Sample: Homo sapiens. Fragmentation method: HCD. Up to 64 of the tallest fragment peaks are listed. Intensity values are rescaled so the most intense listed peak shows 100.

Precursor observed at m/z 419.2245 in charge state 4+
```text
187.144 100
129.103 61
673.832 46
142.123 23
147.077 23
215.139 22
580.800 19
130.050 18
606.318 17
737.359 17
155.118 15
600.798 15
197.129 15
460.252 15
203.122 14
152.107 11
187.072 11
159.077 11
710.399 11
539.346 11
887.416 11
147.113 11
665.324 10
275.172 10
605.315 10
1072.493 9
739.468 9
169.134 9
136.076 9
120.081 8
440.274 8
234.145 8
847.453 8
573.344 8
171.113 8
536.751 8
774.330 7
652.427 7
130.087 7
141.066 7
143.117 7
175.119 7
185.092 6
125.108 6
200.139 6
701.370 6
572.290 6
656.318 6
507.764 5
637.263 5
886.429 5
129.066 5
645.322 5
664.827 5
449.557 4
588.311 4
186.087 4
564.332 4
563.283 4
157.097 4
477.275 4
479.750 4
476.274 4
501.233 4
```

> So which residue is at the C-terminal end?
Glutamine, symbol Q.

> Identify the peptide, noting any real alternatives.
LTIGEGQQHHLGGAKQ, 99%

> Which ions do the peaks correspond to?
147.077 (y1), 275.172 (y2), 460.252 (y5), 710.399 (y7), 847.453 (y8), 580.800 (y11++), 645.322 (y12++), 673.832 (y13++), 449.557 (y13+++), 215.139 (b2), 129.066 (y1-H2O), 130.050 (y1-NH3), 479.750 (y9-NH3++), 572.290 (y11-NH3++), 665.324 (y13-NH3++), 197.129 (b2-H2O), 187.144 (a2), 143.117 (int IG-CO), 159.077 (int GE-CO), 171.113 (int IG), 186.087 (int GQ), 187.072 (int GE), 200.139 (int AK)

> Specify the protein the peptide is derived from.
Fibrinogen gamma chain (FGG, P02679), residues 418 to 433.

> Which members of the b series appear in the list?
b2.

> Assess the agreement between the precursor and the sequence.
Theory gives m/z 419.2234; the error is then +2.6 ppm.

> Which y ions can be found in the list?
y1, y2, y5, y7, y8, y11, y12 and y13.